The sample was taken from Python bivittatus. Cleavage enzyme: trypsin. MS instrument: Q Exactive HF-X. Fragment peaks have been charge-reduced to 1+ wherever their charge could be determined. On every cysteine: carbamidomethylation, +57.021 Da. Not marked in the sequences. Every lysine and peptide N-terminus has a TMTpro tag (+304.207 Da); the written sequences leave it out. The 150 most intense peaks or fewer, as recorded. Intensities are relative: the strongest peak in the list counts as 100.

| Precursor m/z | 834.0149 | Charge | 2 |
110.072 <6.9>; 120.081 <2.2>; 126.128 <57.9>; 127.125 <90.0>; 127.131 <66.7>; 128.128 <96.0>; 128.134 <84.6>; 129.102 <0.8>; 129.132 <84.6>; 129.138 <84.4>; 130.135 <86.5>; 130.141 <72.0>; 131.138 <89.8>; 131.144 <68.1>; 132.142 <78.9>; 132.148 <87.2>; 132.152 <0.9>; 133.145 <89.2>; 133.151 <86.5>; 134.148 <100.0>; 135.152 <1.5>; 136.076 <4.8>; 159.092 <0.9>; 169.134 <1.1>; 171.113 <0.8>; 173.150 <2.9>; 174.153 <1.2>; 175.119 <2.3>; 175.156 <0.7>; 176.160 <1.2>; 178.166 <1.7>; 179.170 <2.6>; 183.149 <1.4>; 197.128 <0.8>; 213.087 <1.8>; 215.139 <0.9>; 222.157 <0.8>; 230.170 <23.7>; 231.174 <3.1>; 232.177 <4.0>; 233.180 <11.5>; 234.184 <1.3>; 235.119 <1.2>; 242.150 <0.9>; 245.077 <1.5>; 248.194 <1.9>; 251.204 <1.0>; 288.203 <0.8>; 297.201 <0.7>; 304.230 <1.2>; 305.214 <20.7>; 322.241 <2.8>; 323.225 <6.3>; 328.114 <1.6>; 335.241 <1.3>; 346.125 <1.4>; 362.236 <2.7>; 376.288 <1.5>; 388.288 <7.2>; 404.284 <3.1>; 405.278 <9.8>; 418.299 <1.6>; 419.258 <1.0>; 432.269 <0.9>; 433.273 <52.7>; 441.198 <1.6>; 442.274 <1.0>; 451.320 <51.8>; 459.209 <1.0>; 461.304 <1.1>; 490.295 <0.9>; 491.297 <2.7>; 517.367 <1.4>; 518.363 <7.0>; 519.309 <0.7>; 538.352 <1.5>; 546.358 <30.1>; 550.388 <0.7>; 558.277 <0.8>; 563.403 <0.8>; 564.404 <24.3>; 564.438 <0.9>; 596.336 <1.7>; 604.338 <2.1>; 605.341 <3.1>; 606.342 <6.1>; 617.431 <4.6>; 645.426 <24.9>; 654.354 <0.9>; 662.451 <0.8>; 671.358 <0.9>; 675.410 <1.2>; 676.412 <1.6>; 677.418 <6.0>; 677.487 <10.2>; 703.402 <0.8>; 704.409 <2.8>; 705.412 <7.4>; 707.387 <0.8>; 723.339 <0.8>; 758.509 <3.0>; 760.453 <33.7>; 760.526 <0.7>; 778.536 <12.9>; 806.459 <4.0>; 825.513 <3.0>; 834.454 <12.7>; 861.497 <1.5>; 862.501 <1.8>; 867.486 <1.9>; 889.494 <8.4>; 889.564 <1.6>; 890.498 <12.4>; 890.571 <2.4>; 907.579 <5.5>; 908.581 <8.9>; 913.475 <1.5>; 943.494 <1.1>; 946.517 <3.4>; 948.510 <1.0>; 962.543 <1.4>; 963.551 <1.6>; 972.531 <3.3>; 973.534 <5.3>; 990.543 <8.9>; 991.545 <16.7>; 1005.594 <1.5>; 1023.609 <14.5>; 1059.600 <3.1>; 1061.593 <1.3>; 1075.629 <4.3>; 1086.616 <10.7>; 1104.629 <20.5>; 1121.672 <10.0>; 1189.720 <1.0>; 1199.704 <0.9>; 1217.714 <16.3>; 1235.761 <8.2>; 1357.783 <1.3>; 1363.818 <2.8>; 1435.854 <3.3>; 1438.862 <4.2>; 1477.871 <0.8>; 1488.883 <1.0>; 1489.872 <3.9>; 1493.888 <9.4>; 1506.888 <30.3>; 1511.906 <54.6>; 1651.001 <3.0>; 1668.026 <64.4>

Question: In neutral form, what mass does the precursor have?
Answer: Neutral mass: 1666.015 Da; formula: (m/z − 1.00728) × 2.

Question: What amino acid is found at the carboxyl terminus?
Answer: Lysine, written K.

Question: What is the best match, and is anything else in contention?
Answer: QLVDETLLK
Estimated confidence: 99%

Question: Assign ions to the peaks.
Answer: [(451.320, "y(1)"), (564.404, "y(2)"), (677.487, "y(3)"), (778.536, "y(4)"), (907.579, "y(5)"), (1121.672, "y(7)"), (433.273, "b(1)"), (546.358, "b(2)"), (645.426, "b(3)"), (760.453, "b(4)"), (889.494, "b(5)"), (990.543, "b(6)"), (760.526, "y(4)-H2O"), (889.564, "y(5)-H2O"), (972.531, "b(6)-H2O"), (405.278, "a(1)"), (518.363, "a(2)"), (617.431, "a(3)"), (861.497, "a(5)"), (962.543, "a(6)"), (197.128, "TL-H2O internal"), (215.139, "TL internal"), (245.077, "DE internal"), (328.114, "DET-H2O internal"), (346.125, "DET internal"), (459.209, "DETL internal"), (305.214, "cleaved tag"), (126.128, "reporter ion"), (127.125, "reporter ion"), (127.131, "reporter ion"), (128.128, "reporter ion"), (128.134, "reporter ion"), (129.132, "reporter ion"), (129.138, "reporter ion"), (130.135, "reporter ion"), (130.141, "reporter ion"), (131.138, "reporter ion"), (131.144, "reporter ion"), (132.142, "reporter ion"), (132.148, "reporter ion"), (132.152, "reporter ion"), (133.145, "reporter ion"), (133.151, "reporter ion"), (134.148, "reporter ion"), (135.152, "reporter ion"), (963.551, "a(6) 13C")]

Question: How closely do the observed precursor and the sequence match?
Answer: The theoretical value, m/z 834.0154, yields a relative error of -0.6 ppm.

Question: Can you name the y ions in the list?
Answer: y1, y2, y3, y4, y5 and y7.